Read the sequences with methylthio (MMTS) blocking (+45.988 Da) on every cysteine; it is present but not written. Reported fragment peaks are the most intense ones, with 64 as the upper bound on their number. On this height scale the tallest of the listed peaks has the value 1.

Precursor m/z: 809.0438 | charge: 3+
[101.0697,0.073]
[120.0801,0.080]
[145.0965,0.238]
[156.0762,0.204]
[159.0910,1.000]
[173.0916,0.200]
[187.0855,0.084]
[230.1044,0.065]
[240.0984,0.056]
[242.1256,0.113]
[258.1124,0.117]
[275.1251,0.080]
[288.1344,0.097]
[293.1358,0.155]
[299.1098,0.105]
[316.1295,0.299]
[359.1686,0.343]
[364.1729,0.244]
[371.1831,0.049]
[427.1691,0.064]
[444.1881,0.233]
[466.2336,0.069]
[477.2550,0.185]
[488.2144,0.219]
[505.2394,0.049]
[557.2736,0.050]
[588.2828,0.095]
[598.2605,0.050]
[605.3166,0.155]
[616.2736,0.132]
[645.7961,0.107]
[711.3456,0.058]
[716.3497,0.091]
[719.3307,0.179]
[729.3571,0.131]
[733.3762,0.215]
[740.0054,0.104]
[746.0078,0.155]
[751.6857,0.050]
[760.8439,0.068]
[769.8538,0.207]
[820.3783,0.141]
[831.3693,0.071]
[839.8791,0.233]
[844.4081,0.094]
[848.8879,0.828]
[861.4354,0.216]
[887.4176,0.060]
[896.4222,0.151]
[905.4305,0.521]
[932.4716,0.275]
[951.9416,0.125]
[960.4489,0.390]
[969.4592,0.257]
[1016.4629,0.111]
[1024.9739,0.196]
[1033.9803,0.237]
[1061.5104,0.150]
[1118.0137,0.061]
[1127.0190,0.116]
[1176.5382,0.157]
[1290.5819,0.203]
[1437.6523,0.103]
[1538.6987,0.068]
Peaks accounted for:
101.0697	Q immonium
120.0801	F immonium
145.0965	a2
156.0762	y1
159.0910	W immonium
173.0916	b2
275.1251	y2-H2O
288.1344	int WE-CO
293.1358	y2
316.1295	int WE
359.1686	b3
364.1729	y3
444.1881	int WEQ
477.2550	y4
488.2144	b4
557.2736	int WEQL
598.2605	b5-H2O
605.3166	y5
616.2736	b5
645.7961	y11 2+
711.3456	b6-H2O
716.3497	y6-NH3
719.3307	y12 2+
729.3571	b6
733.3762	y6
751.6857	y19 3+
760.8439	y13-H2O 2+
769.8538	y13 2+
820.3783	y14 2+
839.8791	y15-H2O 2+
844.4081	y7-NH3
848.8879	y15 2+
861.4354	y7
896.4222	y16-H2O 2+
905.4305	y16 2+
932.4716	y8
960.4489	y17-H2O 2+
969.4592	y17 2+
1024.9739	y18-H2O 2+
1033.9803	y18 2+
1061.5104	y9
1118.0137	y19-H2O 2+
1127.0190	y19 2+
1176.5382	y10
1290.5819	y11
1437.6523	y12
1538.6987	y13
Best hit: TAWEQLGTTFNDEAQQQLAHH
Probability: 0.99
Modified residues: none
Matched intensity: 86%
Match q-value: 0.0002
Protein: GLOBIN domain-containing protein (HPBE_LOCUS8958, A0A183FNA3)
Position in protein: 151-171
Organism: Heligmosomoides polygyrus
Neutral mass: 2424.110 Da
Cleavage: one end was not made by the enzyme
Order taken from the database: T1-A2

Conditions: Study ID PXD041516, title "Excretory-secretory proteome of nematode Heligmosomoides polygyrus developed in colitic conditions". Derived from Heligmosomoides polygyrus bakeri. Sample conditions: material: excretory-secretory products; time: L4 stage (6 days post infection). Protease for the digest: trypsin. Run on LTQ Orbitrap Elite.